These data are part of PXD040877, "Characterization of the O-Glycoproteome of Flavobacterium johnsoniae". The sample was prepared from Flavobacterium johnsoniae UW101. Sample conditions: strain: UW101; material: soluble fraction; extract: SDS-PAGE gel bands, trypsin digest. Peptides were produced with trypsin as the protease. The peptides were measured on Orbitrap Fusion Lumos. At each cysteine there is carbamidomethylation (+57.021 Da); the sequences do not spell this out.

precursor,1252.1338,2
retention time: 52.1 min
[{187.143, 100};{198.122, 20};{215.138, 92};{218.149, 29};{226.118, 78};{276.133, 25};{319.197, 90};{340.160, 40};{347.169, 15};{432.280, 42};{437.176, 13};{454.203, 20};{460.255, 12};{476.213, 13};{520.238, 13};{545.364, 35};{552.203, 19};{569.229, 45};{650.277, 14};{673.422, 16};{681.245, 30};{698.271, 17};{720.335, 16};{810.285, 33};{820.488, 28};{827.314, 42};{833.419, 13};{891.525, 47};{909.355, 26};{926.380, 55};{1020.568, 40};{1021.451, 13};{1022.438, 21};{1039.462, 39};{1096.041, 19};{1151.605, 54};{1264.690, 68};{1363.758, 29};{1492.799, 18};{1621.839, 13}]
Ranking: {"TIVPQNNDEEVLMEAFQLITAK": "secure, 99%"}
Modifications: none; Formula: C110H179N27O37S; Precursor mass error: -5.8 ppm; Cleavages seen: 14 of 21; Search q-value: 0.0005; From protein: Ribosome-binding ATPase YchF (ychF, A5FH20); Taxon: Flavobacterium johnsoniae; Observed mass: 2502.253 Da
Explained peaks: [(187.143, "a(2)"), (198.122, "PQ-CO internal"), (215.138, "b(2)"), (218.149, "y(2)"), (226.118, "PQ internal"), (276.133, "FQ internal"), (319.197, "y(3)"), (340.160, "PQN internal"), (347.169, "AFQ internal"), (432.280, "y(4)"), (454.203, "PQNN internal"), (460.255, "AFQL internal"), (476.213, "EAFQ internal"), (545.364, "y(5)"), (569.229, "PQNND internal"), (673.422, "y(6)"), (698.271, "PQNNDE internal"), (820.488, "y(7)"), (891.525, "y(8)"), (1020.568, "y(9)"), (1151.605, "y(10)"), (1264.690, "y(11)"), (1363.758, "y(12)"), (1492.799, "y(13)"), (1621.839, "y(14)")]